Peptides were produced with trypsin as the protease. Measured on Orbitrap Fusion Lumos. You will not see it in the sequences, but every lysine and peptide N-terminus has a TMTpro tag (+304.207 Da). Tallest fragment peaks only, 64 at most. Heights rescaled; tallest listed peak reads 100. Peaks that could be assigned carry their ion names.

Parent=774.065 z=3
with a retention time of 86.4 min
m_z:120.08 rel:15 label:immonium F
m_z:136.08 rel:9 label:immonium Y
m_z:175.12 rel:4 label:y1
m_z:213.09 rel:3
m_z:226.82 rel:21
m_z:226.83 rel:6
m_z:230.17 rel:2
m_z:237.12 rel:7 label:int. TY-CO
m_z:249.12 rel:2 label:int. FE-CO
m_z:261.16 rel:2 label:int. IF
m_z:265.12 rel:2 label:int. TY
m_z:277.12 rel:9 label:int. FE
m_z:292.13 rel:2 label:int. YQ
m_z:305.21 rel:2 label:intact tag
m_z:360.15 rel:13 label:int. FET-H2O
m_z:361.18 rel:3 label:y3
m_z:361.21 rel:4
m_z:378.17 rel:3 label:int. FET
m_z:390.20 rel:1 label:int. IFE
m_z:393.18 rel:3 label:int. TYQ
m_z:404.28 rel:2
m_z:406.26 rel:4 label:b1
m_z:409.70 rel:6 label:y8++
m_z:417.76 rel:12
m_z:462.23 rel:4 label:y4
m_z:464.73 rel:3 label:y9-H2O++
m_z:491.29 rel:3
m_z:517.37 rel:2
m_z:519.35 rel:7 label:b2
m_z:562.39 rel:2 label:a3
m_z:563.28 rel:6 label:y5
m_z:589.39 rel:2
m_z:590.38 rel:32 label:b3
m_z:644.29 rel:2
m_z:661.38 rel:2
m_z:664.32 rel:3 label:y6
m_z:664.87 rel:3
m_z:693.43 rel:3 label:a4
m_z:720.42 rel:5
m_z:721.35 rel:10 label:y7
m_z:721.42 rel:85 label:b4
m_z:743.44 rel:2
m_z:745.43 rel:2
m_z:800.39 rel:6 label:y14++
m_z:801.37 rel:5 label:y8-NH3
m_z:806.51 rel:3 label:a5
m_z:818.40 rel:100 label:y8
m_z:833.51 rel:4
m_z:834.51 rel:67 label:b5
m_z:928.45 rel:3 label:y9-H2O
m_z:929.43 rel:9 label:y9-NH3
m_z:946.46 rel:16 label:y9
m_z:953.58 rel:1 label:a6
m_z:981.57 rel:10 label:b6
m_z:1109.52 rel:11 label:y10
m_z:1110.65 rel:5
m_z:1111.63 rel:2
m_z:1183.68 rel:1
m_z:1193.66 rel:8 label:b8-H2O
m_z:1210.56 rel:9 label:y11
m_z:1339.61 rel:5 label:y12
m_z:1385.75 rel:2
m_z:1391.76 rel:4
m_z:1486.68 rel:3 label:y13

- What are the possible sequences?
  1. TLAMIFETYQPGTTTGER - 99%

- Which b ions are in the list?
  b1, b2, b3, b4, b5 and b6.